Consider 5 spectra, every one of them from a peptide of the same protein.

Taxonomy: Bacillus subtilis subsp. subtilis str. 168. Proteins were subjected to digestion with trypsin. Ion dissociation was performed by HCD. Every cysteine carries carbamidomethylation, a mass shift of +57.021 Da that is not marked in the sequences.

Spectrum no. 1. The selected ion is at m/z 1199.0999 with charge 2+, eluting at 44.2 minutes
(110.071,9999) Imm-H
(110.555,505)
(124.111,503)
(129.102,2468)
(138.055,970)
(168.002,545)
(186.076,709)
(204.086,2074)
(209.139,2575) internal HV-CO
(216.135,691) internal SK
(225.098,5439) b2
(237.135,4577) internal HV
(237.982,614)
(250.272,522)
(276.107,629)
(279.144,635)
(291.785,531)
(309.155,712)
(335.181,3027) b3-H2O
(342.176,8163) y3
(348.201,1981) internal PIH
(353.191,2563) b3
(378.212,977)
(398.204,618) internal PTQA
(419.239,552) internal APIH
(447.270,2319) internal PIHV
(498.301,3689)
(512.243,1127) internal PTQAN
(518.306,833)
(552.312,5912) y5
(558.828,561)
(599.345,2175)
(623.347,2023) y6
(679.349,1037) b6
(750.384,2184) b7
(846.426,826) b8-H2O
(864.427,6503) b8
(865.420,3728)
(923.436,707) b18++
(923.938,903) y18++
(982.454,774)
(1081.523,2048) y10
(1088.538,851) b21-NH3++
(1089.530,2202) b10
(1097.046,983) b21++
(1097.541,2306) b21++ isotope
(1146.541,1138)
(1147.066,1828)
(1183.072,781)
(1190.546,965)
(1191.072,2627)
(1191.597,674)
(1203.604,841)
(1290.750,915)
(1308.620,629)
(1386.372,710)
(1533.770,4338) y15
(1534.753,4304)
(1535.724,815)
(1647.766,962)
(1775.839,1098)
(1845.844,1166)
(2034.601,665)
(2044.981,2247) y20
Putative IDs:
1) HSKPTQANPQGGISNQEAPIHVS: 0.99

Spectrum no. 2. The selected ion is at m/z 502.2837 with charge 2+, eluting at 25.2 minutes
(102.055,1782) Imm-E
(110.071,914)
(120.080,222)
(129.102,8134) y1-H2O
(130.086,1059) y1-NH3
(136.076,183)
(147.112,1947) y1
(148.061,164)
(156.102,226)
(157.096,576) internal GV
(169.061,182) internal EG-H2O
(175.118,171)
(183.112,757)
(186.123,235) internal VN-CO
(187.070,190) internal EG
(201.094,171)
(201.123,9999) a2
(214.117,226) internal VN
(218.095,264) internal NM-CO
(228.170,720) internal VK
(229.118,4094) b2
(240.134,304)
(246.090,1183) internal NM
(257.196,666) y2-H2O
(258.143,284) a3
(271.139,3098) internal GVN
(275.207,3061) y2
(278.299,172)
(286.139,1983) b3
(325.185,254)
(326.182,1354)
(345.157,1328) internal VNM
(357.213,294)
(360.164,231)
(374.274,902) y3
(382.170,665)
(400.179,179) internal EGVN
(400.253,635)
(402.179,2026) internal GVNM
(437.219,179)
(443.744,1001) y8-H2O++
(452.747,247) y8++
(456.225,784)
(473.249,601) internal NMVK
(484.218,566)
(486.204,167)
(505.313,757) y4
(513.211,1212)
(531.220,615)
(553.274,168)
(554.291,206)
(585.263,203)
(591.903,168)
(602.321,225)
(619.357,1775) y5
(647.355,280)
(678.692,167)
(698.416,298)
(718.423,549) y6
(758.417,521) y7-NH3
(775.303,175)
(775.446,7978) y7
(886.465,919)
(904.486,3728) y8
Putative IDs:
1) VEGVNMVKK: 0.99

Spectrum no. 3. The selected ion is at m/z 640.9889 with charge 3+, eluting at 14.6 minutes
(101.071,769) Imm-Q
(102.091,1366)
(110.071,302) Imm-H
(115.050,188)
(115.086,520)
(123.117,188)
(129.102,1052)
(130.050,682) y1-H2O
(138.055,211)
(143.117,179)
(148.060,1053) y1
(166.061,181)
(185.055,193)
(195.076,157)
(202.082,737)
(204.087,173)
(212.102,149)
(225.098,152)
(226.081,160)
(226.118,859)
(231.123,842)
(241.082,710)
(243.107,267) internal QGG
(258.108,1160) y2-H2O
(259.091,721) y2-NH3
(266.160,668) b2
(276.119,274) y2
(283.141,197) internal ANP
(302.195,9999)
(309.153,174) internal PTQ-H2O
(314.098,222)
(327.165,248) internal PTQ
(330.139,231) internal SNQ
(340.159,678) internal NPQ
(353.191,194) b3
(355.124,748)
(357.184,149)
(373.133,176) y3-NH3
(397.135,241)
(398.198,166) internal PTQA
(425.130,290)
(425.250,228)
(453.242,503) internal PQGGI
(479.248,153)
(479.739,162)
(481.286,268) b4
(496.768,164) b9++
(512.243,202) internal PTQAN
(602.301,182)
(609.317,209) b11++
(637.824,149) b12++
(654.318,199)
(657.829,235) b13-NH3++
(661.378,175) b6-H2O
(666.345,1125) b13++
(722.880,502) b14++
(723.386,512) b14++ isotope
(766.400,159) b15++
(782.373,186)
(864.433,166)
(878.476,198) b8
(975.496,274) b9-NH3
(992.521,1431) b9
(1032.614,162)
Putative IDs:
1) KHSKPTQANPQGGISNQE: 0.99

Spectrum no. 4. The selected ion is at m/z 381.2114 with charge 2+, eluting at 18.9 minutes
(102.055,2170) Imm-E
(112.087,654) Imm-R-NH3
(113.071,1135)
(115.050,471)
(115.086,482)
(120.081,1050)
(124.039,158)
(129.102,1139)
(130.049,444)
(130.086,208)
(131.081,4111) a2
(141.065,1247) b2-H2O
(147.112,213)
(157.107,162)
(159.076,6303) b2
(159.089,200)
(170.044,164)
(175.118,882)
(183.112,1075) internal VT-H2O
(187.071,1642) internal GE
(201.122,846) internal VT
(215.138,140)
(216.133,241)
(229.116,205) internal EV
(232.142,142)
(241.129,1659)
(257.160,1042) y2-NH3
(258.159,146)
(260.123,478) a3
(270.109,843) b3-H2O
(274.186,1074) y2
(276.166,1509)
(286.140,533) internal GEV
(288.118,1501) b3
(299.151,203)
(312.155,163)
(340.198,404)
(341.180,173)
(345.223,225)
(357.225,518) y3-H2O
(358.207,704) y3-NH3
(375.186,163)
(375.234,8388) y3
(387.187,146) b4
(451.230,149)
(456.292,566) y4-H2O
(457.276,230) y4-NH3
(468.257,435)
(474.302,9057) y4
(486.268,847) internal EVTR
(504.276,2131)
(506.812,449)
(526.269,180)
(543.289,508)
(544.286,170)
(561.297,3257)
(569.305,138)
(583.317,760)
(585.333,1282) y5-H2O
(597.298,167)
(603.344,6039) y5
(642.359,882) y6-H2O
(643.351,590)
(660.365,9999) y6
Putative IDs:
1) TGEVTRV: 0.99

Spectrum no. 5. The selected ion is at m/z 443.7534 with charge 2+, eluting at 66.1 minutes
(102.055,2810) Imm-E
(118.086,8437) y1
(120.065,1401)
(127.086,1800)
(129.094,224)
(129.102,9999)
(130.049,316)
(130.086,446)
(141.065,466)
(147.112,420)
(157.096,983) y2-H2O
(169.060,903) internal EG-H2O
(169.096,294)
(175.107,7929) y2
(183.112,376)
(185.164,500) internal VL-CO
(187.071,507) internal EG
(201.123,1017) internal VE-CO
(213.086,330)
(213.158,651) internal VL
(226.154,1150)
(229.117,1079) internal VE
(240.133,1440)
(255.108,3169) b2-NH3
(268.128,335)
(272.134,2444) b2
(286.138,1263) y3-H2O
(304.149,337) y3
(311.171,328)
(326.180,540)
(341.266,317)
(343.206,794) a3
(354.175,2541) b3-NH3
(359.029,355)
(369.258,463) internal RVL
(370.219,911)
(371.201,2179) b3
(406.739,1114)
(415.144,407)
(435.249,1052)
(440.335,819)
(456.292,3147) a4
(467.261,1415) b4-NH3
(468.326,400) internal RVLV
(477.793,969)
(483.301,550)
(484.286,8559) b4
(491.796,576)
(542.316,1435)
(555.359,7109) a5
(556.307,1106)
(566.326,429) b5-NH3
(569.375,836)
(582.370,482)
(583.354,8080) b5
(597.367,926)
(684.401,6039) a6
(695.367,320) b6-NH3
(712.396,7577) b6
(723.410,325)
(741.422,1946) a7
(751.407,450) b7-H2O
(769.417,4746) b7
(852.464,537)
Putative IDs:
1) DRVLVEGV: 0.99

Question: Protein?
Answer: Large ribosomal subunit protein uL24 (rplX, P0CI78).

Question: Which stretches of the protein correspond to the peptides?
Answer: DRVLVEGV (31-38), VEGVNMVKK (35-43), KHSKPTQANPQGGISNQE (43-60), HSKPTQANPQGGISNQEAPIHVS (44-66), TGEVTRV (75-81).

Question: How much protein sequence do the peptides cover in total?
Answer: 42% coverage, from 43 of 103 residues.